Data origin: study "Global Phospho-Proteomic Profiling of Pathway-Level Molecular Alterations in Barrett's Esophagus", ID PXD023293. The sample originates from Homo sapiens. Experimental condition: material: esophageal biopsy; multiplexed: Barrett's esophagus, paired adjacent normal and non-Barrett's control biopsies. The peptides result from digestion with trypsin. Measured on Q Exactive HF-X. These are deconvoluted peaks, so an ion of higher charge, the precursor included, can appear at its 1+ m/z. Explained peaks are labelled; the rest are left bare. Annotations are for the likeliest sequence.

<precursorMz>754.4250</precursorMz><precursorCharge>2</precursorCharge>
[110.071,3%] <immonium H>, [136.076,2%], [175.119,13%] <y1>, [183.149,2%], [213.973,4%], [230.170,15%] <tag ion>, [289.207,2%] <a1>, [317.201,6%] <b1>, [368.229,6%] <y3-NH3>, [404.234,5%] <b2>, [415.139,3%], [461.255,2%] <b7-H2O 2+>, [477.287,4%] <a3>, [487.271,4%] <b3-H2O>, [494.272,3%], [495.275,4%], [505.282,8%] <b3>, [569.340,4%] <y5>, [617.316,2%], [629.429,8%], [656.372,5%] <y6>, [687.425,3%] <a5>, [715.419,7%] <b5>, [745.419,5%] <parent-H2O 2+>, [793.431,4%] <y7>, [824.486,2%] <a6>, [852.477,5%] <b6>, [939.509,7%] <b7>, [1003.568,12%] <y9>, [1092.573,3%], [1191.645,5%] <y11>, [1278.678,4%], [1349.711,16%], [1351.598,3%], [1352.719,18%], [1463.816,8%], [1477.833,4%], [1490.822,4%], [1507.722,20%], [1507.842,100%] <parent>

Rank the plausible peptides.
[+229.1629]-SSTPLHSPSPIR
Certainty: almost certain, 99%

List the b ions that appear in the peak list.
b1, b2, b3, b5, b6 and b7.

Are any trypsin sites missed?
Missed cleavages: none.

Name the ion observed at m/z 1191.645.
m/z 1191.645 is identified as y11, representing the last 11 residues (STPLHSPSPIR), charge 1+.